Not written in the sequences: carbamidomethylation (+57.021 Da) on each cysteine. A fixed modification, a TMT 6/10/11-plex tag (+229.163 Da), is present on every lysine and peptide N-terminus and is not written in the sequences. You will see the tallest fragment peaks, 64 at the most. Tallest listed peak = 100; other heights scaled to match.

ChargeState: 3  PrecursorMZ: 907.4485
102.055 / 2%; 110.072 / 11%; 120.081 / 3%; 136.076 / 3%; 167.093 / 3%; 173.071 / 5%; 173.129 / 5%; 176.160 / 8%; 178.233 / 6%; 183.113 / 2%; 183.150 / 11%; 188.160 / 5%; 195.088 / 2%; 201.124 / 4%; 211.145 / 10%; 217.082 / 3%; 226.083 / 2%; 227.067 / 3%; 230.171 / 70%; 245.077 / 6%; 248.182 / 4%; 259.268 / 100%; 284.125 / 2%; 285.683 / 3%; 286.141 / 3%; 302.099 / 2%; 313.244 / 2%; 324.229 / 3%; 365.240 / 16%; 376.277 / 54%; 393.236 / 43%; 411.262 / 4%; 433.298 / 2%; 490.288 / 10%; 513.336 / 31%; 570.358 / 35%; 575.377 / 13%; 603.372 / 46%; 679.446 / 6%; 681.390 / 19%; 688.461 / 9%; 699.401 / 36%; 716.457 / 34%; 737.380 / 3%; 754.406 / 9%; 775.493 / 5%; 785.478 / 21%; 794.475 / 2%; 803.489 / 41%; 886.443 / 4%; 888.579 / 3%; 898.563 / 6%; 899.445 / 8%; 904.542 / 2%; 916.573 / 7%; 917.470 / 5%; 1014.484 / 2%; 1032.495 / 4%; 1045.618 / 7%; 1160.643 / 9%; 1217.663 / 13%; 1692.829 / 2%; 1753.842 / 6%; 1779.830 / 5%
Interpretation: YPIISIEDGLDENDW[Dioxidation]EGHK, fairly confident
PTMs: dioxidation on W15; Molecular formula: C115[13C]8H184N26[15N]2O41; Calculated monoisotopic mass: 2719.3383 Da; Intensity explained: 77%; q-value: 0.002; Observed mass: 2719.324 Da
Fragment matches:
imm E: 102.055
imm H: 110.072
imm Y: 136.076
int. GH-CO: 167.093
int. IS-CO: 173.129
int. IS-H2O: 183.113
int. PI-CO: 183.150
int. GH: 195.088
int. IS: 201.124
int. PI: 211.145
int. ED-CO: 217.082
int. ED-H2O: 227.067
intact tag: 230.171
int. ED: 245.077
y3²⁺: 285.683
int. DGL: 286.141
int. EDG: 302.099
int. PII: 324.229
a1: 365.240
y1: 376.277
b1: 393.236
int. PIIS: 411.262
b2: 490.288
y2: 513.336
y3: 570.358
a3: 575.377
b3: 603.372
y4-H2O: 681.390
a4: 688.461
y4: 699.401
b4: 716.457
a5: 775.493
b5-H2O: 785.478
b5: 803.489
a6: 888.579
b6-H2O: 898.563
b6: 916.573
y5: 917.470
y6-H2O: 1014.484
y6: 1032.495
b7: 1045.618
b8: 1160.643
b9: 1217.663

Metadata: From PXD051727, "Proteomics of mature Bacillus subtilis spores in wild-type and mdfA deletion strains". The sample originates from Bacillus subtilis PY79. Conditions of this sample: strain: PY79; material: mature spores; extract: high pH reversed-phase peptide fraction; fraction: 3. Protease used: trypsin. The instrument used was Orbitrap Fusion.